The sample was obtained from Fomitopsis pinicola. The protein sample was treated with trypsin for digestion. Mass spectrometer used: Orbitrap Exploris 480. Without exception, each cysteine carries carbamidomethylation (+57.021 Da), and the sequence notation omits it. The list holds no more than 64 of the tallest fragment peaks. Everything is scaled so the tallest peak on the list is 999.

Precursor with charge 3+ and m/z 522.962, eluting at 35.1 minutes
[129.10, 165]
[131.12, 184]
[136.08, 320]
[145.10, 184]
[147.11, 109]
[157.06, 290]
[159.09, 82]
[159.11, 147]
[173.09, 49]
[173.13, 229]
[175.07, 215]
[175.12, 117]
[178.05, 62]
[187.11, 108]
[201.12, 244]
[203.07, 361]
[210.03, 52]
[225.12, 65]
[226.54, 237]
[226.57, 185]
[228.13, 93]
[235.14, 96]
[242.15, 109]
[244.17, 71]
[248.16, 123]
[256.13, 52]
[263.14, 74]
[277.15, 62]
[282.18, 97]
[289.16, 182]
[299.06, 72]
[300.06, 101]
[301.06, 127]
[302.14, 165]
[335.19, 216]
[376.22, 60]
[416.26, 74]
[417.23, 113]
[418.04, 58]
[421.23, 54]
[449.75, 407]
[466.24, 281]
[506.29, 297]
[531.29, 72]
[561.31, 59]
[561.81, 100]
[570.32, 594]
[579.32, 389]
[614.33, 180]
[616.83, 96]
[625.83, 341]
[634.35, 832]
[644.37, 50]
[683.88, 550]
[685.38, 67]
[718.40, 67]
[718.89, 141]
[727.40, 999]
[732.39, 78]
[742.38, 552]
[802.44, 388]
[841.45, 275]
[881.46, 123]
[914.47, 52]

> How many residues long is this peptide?
15 residues long.

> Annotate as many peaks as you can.
159.11: int. SV-CO | 173.13: a2 | 175.12: y1 | 187.11: int. SV | 201.12: b2 | 228.13: int. VQ | 242.15: int. QL | 282.18: b3-H2O | 289.16: y3 | 421.23: y8²⁺ | 449.75: y9²⁺ | 506.29: y10²⁺ | 561.31: y11-H2O²⁺ | 561.81: y11-NH3²⁺ | 570.32: y11²⁺ | 614.33: y6 | 625.83: y12-NH3²⁺ | 634.35: y12²⁺ | 683.88: y13²⁺ | 718.40: y14-H2O²⁺ | 718.89: y14-NH3²⁺ | 727.40: y14²⁺ | 841.45: y8 | 881.46: y9-NH3

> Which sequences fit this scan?
LSVQQLGARPVEGGR (99%)
Probably mixed in: SDVYIMSTK, 2+, precursor 522.26. Ions: 147.11: y1 | 203.07: b2 | 248.16: y2 | 302.14: b3 | 335.19: y3 | 466.24: y4 | 579.32: y5 | 742.38: y6